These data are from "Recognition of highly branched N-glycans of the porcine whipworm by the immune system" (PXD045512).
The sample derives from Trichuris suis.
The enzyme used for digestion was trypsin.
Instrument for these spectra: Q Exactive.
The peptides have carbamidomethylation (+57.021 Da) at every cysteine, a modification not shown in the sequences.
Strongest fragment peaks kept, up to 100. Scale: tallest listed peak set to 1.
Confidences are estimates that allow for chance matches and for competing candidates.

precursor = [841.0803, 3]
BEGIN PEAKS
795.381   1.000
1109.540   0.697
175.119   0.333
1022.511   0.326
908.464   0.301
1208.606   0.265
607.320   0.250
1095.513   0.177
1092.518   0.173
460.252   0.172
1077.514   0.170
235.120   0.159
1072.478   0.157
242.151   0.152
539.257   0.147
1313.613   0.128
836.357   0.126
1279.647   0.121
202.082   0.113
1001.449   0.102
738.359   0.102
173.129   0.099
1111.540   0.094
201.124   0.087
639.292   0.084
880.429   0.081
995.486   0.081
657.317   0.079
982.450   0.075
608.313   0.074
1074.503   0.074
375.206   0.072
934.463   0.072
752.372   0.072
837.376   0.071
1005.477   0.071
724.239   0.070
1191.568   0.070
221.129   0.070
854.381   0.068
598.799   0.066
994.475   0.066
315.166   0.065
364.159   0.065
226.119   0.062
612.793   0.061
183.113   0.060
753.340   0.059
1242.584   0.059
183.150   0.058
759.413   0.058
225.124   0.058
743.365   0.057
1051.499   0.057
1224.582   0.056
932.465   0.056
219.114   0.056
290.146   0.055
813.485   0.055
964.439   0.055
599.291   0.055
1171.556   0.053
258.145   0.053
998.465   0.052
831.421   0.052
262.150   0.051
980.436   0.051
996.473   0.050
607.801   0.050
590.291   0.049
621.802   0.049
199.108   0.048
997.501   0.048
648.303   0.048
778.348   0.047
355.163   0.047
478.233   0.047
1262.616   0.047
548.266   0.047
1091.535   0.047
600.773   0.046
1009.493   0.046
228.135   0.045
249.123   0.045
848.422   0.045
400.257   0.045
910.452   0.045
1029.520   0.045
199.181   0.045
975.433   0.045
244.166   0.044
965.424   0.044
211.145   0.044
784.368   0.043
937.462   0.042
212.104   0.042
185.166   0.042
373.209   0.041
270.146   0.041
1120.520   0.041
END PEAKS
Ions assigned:
175.119	y1
202.082	internal SN
219.114	internal FA
221.129	internal TF-CO
225.124	b2-NH3
226.119	internal QP
228.135	internal NL
235.120	internal PH
242.151	b2
249.123	internal TF
258.145	internal AVS
290.146	y2
315.166	internal SNL
364.159	internal PHE
460.252	y4
539.257	b10-H2O^2
548.266	b10^2
590.291	y5-NH3
607.320	y5
612.793	b11-H2O^2
621.802	b11^2
639.292	internal PHEFQ
657.317	b12^2
738.359	y6
752.372	b6
778.348	y7-NH3
795.381	y7
880.429	b7
908.464	y8
937.462	b8
994.475	b9
995.486	b9 isotope
1005.477	y9-NH3
1022.511	y9
1051.499	b20-NH3^2
1077.514	b10-H2O
1091.535	y10-H2O
1092.518	y10-NH3
1095.513	b10
1109.540	y10
1208.606	y11
1224.582	b11-H2O
1242.584	b11
1262.616	y12-NH3
1279.647	y12
1313.613	b12
First choice: LQPHEFQGGTFAVSNLGMFGIDR (very strong, 99%)
Molecular formula: C113H169N31O33S | Matched intensity: 67% | Bond coverage: 17 of 22